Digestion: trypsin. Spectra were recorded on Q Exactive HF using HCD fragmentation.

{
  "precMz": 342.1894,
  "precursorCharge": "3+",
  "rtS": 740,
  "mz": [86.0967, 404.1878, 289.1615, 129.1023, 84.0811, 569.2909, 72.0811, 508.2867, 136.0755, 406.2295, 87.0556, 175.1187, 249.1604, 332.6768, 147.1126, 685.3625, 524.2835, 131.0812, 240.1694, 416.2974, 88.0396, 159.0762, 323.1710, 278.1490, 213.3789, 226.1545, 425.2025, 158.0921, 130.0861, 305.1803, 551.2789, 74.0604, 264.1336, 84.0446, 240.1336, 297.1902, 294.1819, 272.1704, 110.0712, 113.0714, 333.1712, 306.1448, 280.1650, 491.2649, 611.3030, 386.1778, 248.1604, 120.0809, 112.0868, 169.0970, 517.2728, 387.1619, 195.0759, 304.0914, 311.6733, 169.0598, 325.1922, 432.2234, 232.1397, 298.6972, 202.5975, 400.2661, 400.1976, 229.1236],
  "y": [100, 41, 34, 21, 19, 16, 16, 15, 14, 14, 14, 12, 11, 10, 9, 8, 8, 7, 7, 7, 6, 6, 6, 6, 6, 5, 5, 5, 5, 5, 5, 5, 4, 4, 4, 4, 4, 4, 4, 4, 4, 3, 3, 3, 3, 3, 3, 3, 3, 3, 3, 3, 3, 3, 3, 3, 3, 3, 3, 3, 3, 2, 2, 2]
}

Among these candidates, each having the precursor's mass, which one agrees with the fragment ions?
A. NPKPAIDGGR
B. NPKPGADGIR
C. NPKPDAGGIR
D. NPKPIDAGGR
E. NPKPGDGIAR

Option: A; peptide: NPKPAIDGGR. Totals of matched b and y ions: 8 for A, 2 for B, 2 for C, 4 for D and 2 for E.

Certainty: 99%
Matched peaks:
- immonium K-NH3, 84.0811
- immonium L/I, 86.0967
- a_1, 87.0556
- immonium D, 88.0396
- immonium R-NH3, 112.0868
- y_1-NH3, 158.0921
- internal PA, 169.0970
- y_1, 175.1187
- b_2-NH3, 195.0759
- y_4^2, 202.5975
- internal PK, 226.1545
- y_7^3, 229.1236
- y_2, 232.1397
- y_3, 289.1615
- internal KPA, 297.1902
- b_3-NH3, 323.1710
- y_4-H2O, 386.1778
- y_4-NH3, 387.1619
- y_4, 404.1878
- b_5-NH3, 491.2649
- b_5, 508.2867
- y_5, 517.2728
- y_7, 685.3625